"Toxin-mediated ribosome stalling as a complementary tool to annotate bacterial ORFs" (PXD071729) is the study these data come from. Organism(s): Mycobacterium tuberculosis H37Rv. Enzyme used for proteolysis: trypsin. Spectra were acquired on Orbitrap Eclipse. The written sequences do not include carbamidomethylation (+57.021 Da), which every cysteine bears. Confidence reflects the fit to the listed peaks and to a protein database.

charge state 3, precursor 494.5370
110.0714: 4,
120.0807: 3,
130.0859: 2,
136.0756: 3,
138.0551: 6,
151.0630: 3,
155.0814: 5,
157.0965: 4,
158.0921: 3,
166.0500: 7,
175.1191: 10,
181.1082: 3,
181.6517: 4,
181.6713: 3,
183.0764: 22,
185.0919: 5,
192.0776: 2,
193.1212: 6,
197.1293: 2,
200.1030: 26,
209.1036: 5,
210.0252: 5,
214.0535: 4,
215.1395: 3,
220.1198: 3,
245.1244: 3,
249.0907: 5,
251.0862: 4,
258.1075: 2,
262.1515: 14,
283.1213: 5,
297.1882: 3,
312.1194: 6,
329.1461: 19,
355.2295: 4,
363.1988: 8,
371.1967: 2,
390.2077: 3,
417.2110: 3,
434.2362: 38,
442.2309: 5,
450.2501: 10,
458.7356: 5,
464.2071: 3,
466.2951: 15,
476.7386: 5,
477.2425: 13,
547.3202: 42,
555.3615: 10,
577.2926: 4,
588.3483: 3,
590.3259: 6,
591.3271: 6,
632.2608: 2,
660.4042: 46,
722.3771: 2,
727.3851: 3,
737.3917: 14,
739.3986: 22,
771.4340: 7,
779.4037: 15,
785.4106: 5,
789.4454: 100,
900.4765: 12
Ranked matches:
  AM(ox)GFDDDHISDSR (probable)
PTMs: oxidation on M2; Elemental formula: C59H88N18O25S; Precursor error: +0.2 ppm; Share of listed intensity explained: 8%; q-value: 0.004; Protein: Mycoketide-CoA synthase (pks12, I6XD69); Precursor neutral mass: 1480.589 Da
Fragment assignments:
y1 175.1191
y2 262.1515
y4 464.2071
y5 577.2926
y11^2 632.2608
y1-NH3 158.0921
y2-NH3 245.1244
b2-CH4SO 155.0814
imm H 110.0714
imm F 120.0807
Likely co-fragmented peptide: AQELIATSR, 2+, precursor 494.77. Ions: b2 200.1030, b3 329.1461, y3 363.1988, y4 434.2362, b4 442.2309, y5 547.3202, y6 660.4042, y7 789.4454